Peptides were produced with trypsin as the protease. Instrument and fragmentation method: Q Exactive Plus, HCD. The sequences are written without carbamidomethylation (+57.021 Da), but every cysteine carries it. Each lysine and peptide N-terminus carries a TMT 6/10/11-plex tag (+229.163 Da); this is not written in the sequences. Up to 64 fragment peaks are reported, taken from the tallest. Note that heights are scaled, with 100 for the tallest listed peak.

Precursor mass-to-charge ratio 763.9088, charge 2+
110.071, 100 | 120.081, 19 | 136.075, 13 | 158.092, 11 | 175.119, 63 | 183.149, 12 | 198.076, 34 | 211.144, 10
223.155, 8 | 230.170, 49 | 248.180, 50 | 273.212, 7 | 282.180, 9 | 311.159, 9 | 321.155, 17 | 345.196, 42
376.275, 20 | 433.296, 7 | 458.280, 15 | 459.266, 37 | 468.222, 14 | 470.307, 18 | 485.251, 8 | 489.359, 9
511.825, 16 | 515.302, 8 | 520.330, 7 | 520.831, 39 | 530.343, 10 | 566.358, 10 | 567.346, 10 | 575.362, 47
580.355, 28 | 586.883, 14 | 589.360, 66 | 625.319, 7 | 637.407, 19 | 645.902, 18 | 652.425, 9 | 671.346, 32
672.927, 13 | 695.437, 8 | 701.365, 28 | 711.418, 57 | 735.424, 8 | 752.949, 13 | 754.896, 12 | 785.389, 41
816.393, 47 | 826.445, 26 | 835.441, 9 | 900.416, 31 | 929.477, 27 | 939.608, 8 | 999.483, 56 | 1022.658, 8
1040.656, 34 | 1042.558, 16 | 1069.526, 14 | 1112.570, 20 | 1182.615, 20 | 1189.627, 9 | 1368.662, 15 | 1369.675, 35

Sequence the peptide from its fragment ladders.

Taking the precursor at m/z 763.9088 with its charge of 2+, we get a neutral mass of 1525.803 Da.

Start at 19.018 (water plus a proton) and follow the y series from the C-terminus:
y1 175.119: +156.101 = R
y3 485.251: +310.132 = a gap, perhaps F + Y
y5 711.418: +226.167 = a gap consistent with L/I + L/I
y6 826.445: +115.027 = D
y ion 1069.526: +243.081 = a gap, perhaps D + Q, or E + N, or G + W
y ion 1182.615: +113.089 = L/I
How far from the last y ion to MH+? 344.20 = D with the terminal +229.16

b series, read from the N-terminus, starting from a proton (1.007):
b1 345.196: +344.189 = D with the terminal +229.16
b2 458.280: +113.084 = L/I
b3 515.302: +57.022 = G
b ion 701.365: +186.063 = a gap, perhaps W, or A + D, or E + G
b ion 816.393: +115.028 = D
b ion 929.477: +113.084 = L/I
b ion 1042.558: +113.081 = L/I
b ion 1189.627: +147.069 = F
Delta (MH+ - H2O - last b): 319.17 = a gap, perhaps R + Y

Between the cleavages of b 1189.627 and y 175.119, by the precursor mass: 163.07 = Y

Result: DLG[186.063]DLLFYR, incomplete where a mass is shown. L = Leu or Ile.

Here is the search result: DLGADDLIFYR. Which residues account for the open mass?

The gap of 186.063 is AD, calculated 186.064.
Total: 1525.798 Da calculated, 1525.803 Da from the precursor.

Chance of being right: 99%
Ion assignments:
175.119: y1
711.418: y5
230.170: tag ion
816.393: b6
345.196: b1
701.365: b5
929.477: b7
826.445: y6
1182.615: y10
120.081: imm F
321.155: y2-NH3
1042.558: b8
458.280: b2
468.222: y3-NH3
1069.526: y9
136.075: imm Y
754.896: precursor-H2O++
158.092: y1-NH3
1189.627: b9
485.251: y3
515.302: b3